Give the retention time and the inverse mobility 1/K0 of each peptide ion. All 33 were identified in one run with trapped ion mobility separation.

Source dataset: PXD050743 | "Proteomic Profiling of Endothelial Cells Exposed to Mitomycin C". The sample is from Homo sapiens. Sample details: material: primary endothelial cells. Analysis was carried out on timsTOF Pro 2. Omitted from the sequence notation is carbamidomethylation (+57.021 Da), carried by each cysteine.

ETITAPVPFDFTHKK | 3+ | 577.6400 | 37.8 min | 0.809
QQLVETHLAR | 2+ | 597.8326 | 14.9 min | 0.945
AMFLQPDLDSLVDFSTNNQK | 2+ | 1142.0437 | 60.2 min | 1.283
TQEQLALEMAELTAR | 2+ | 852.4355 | 49.4 min | 1.072
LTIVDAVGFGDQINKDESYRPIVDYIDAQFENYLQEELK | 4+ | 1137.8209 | 62.7 min | 1.010
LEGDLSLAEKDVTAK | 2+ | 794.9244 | 24.9 min | 1.036
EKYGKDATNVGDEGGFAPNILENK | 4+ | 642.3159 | 31.4 min | 0.920
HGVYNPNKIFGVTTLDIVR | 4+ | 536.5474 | 47.6 min | 0.839
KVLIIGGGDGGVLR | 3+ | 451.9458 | 32.1 min | 0.829
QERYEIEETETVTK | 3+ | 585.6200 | 16.5 min | 0.814
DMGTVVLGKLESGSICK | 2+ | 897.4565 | 45.2 min | 1.213
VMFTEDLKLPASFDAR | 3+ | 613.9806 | 51.2 min | 0.864
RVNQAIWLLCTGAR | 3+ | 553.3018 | 41.2 min | 0.823
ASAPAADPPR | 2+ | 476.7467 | 8.4 min | 0.782
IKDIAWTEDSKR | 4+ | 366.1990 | 15.4 min | 0.725
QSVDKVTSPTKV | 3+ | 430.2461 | 12.0 min | 0.769
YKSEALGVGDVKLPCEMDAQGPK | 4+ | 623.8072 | 35.1 min | 0.931
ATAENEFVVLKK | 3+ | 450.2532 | 23.8 min | 0.739
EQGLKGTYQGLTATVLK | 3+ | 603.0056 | 35.9 min | 0.876
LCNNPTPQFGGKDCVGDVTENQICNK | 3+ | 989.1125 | 27.1 min | 1.005
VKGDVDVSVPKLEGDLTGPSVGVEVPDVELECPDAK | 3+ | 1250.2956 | 52.2 min | 1.149
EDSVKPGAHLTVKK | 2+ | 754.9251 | 8.8 min | 1.027
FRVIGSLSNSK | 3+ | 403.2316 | 21.4 min | 0.718
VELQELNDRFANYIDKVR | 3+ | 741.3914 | 46.2 min | 0.969
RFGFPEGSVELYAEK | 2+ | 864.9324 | 39.2 min | 1.090
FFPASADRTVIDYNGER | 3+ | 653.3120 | 32.6 min | 0.922
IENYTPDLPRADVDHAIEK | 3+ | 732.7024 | 29.5 min | 0.946
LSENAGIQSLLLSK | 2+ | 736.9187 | 46.0 min | 0.983
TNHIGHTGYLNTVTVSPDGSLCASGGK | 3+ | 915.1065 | 27.9 min | 0.991
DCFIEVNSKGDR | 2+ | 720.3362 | 18.3 min | 1.014
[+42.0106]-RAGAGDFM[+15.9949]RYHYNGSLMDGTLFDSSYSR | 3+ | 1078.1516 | 58.3 min | 1.128
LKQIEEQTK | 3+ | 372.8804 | 7.4 min | 0.733
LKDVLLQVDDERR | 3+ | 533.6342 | 24.3 min | 0.820